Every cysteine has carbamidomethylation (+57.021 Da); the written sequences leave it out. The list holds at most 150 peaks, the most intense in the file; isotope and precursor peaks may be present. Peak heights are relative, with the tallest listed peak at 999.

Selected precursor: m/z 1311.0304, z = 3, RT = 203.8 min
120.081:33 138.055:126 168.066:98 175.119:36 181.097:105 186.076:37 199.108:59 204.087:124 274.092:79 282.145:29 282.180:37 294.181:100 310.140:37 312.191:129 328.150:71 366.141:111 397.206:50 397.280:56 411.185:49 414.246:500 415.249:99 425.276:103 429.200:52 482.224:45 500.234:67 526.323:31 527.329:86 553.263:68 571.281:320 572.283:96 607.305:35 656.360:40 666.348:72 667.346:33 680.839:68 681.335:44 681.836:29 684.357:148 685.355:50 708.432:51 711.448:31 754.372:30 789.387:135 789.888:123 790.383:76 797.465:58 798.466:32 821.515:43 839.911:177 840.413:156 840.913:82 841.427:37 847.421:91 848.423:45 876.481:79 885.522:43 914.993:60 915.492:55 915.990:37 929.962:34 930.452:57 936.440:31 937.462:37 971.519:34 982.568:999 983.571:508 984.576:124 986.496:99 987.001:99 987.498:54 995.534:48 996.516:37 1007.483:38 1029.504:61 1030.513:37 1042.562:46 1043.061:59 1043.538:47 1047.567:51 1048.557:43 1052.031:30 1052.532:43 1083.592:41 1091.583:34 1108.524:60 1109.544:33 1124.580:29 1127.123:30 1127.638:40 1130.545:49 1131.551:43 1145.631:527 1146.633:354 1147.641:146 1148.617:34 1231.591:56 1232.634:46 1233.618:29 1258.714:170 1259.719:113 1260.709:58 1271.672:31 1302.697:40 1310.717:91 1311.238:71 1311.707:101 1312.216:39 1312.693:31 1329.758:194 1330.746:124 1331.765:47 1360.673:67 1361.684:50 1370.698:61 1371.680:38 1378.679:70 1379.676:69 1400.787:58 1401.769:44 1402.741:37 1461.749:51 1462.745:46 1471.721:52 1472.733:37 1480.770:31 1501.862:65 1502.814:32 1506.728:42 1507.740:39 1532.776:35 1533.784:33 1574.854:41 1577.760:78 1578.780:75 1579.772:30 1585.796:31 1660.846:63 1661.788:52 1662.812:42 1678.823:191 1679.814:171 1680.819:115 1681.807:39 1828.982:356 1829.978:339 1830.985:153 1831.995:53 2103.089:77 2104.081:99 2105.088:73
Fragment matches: 175.119: y1 +R, 414.246: y4 +PAA, 527.329: y5 +L, 711.448: y7 +AL, 885.522: y9 +SS, 982.568: y10 +P, 1145.631: y11 +Y, 1258.714: y12 +L, 1329.758: y13 +A, 1400.787: y14 +A, 1501.862: y15 +T, 1828.982: y18 +PTE, 914.993: y18^2+, 971.519: y19^2+ +I, 1127.123: y22^2+ +PTL, 571.281: b5, 1029.504: b9, 1130.545: b10 +T, 1231.591: b11 +T, 1378.679: b12 +F, 1506.728: b13 +Q, 1577.760: b14 +A, 1678.823: b15 +T, 2103.089: b19, 312.191: y6-NH3^2+, 1574.854: y30-H2O^2+, 1360.673: b12-H2O, 1661.788: b15-NH3, 181.097: internal-PT-H2O, 199.108: internal-PT, 282.145: internal-SPP, 282.180: internal-LPA, 310.140: internal-PTE-H2O, 328.150: internal-PTE, 425.276: internal-PTLI, 429.200: internal-PTET, 500.234: internal-PTETA, 120.081: immonium F, 415.249: y4 iso1, 572.283: b5 iso1, 915.492: y18^2+ iso1, 915.990: y18^2+ iso2, 983.571: y10 iso1, 984.576: y10 iso2, 1030.513: b9 iso1, 1131.551: b10 iso1, 1146.633: y11 iso1, 1147.641: y11 iso2, 1259.719: y12 iso1, 1361.684: b12-H2O iso1, 1379.676: b12 iso1, 1507.740: b13 iso1, 1679.814: b15 iso1, 1680.819: b15 iso2, 1829.978: y18 iso1, 1830.985: y18 iso2, 1831.995: y18 iso3, 2104.081: b19 iso1, 2105.088: b19 iso2
Best candidate: LPCLSPPTYTTFQATPTLIPTETAALYPSSALLPAAR
Estimated confidence: 99%
Modifications: only the fixed ones | Molecular formula: C180H284N42O54S | Calculated mass: 3930.0489 Da | Species: Homo sapiens | Measured neutral mass: 3930.069 Da

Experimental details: Sample species: Homo sapiens. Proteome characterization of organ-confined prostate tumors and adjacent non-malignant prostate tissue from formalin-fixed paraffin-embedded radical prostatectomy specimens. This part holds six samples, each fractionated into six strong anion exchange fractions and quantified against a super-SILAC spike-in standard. The sample: material: prostate tissue, FFPE radical prostatectomy; extract: whole cell protein extract, FASP digest; method: super-SILAC spike-in, SAX fractionation, Q Exactive. Enzyme: trypsin. Which fragmentation method? HCD.